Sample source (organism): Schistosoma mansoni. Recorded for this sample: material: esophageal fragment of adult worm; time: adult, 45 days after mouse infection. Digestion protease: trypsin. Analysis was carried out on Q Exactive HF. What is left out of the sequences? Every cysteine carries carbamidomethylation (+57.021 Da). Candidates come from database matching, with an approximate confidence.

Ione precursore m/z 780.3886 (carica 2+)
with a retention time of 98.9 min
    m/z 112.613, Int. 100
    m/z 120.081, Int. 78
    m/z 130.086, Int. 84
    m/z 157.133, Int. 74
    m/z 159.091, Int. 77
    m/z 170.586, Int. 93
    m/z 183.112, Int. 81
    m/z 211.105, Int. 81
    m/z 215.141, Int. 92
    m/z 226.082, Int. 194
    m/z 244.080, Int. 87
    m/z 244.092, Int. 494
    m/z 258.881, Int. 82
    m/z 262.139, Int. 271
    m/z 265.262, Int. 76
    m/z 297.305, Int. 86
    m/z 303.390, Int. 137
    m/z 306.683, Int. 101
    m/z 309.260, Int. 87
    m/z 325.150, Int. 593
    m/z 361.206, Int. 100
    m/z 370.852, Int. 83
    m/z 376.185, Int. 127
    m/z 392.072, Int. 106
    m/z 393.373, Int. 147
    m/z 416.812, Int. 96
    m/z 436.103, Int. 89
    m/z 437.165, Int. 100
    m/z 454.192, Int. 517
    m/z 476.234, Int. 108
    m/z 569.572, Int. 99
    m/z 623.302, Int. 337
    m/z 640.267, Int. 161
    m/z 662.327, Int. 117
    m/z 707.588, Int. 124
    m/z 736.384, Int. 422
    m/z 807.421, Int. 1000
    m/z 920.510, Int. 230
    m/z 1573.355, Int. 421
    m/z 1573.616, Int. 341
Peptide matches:
* [-17.0265]-QVNEWIALFDVDK (0.99)
Calculated mass: 1558.7668 Da; Backbone bonds with an ion: 10 of 12; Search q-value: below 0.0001; Species: Schistosoma mansoni; Order not shown by the fragments: Q1-V2, D12-K13
Peaks accounted for:
    m/z 112.613, Int. 100 = none
    m/z 120.081, Int. 78 = immonium F
    m/z 130.086, Int. 84 = y1-NH3
    m/z 157.133, Int. 74 = none
    m/z 159.091, Int. 77 = immonium W
    m/z 170.586, Int. 93 = none
    m/z 183.112, Int. 81 = a2
    m/z 211.105, Int. 81 = b2
    m/z 215.141, Int. 92 = none
    m/z 226.082, Int. 194 = internal NE-H2O
    m/z 244.080, Int. 87 = none
    m/z 244.092, Int. 494 = internal NE
    m/z 258.881, Int. 82 = none
    m/z 262.139, Int. 271 = y2
    m/z 265.262, Int. 76 = none
    m/z 297.305, Int. 86 = none
    m/z 303.390, Int. 137 = none
    m/z 306.683, Int. 101 = none
    m/z 309.260, Int. 87 = none
    m/z 325.150, Int. 593 = b3
    m/z 361.206, Int. 100 = y3
    m/z 370.852, Int. 83 = none
    m/z 376.185, Int. 127 = internal LFD
    m/z 392.072, Int. 106 = none
    m/z 393.373, Int. 147 = none
    m/z 416.812, Int. 96 = none
    m/z 436.103, Int. 89 = none
    m/z 437.165, Int. 100 = b4-NH3
    m/z 454.192, Int. 517 = b4
    m/z 476.234, Int. 108 = y4
    m/z 569.572, Int. 99 = none
    m/z 623.302, Int. 337 = y5
    m/z 640.267, Int. 161 = b5
    m/z 662.327, Int. 117 = none
    m/z 707.588, Int. 124 = none
    m/z 736.384, Int. 422 = y6
    m/z 807.421, Int. 1000 = y7
    m/z 920.510, Int. 230 = y8
    m/z 1573.355, Int. 421 = none
    m/z 1573.616, Int. 341 = none